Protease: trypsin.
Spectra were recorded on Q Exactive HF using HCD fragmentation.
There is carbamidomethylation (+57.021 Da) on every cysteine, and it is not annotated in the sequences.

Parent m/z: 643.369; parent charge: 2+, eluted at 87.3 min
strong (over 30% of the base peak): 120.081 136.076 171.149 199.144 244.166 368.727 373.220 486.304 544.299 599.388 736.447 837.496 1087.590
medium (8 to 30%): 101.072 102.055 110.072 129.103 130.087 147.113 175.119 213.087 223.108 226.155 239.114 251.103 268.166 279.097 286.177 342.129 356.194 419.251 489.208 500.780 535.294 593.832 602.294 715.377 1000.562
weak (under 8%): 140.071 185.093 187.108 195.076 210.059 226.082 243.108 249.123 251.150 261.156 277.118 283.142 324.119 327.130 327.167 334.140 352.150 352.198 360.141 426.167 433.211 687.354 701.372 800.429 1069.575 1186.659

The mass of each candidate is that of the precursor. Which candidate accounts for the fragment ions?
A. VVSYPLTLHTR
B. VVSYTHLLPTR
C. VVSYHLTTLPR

B: VVSYTHLLPTR. Matched b and y ions per candidate: 11 for A, 17 for B and 13 for C.

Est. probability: 0.99
Annotated peaks:
- 110.072: H immonium
- 136.076: Y immonium
- 171.149: a2
- 175.119: y1
- 187.108: int VS
- 199.144: b2
- 223.108: int SY-28
- 239.114: int TH
- 251.103: int SY
- 251.150: int HL
- 268.166: b3-18
- 286.177: b3
- 334.140: int SYT-18
- 352.150: int SYT
- 352.198: int THL
- 356.194: y3-17
- 368.727: y6^2
- 373.220: y3
- 419.251: y7^2
- 486.304: y4
- 489.208: int SYTH
- 500.780: y8^2
- 535.294: y9-18^2
- 544.299: y9^2
- 593.832: y10^2
- 599.388: y5
- 736.447: y6
- 800.429: b7
- 837.496: y7
- 1000.562: y8
- 1069.575: y9-18
- 1087.590: y9
- 1186.659: y10